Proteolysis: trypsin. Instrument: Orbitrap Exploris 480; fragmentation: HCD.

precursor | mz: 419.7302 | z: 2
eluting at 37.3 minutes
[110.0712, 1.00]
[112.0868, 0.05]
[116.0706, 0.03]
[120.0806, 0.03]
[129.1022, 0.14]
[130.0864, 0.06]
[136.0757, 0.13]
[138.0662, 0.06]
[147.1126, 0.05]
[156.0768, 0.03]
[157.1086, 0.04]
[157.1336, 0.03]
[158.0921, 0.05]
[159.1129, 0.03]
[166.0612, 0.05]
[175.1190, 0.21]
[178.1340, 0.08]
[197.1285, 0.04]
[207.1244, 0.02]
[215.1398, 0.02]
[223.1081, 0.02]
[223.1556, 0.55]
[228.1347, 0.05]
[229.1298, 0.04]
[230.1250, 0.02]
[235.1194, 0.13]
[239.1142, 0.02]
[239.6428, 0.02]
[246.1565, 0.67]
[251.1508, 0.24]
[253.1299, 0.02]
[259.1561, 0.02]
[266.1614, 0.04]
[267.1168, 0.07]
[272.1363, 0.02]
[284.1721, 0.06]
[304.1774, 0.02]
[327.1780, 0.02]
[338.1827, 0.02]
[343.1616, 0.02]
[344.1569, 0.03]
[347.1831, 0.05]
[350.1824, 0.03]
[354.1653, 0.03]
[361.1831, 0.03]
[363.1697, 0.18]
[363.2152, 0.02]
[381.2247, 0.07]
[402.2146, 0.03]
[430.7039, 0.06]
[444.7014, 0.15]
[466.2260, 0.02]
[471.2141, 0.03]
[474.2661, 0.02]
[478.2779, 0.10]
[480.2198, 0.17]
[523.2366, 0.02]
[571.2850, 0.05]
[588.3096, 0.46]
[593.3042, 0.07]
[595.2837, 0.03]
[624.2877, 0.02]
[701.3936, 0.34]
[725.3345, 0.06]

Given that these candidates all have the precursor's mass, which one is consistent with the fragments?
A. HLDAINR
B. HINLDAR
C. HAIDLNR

(B)

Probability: 0.99
Fragment assignments: imm. H = 110.0712, y2 = 246.1565, a2 = 223.1556, y5 = 588.3096, y6 = 701.3936, b2 = 251.1508, y1 = 175.1190, b4 = 478.2779, b5 = 593.3042, int(IN) = 228.1347, y1-NH3 = 158.0921, imm. R-NH3 = 112.0868, b3-H2O = 347.1831, y5-NH3 = 571.2850, y2-NH3 = 229.1298, y1-H2O = 157.1086, y3 = 361.1831, y3-NH3 = 344.1569, y4 = 474.2661, int(NLD) = 343.1616, b4^2 = 239.6428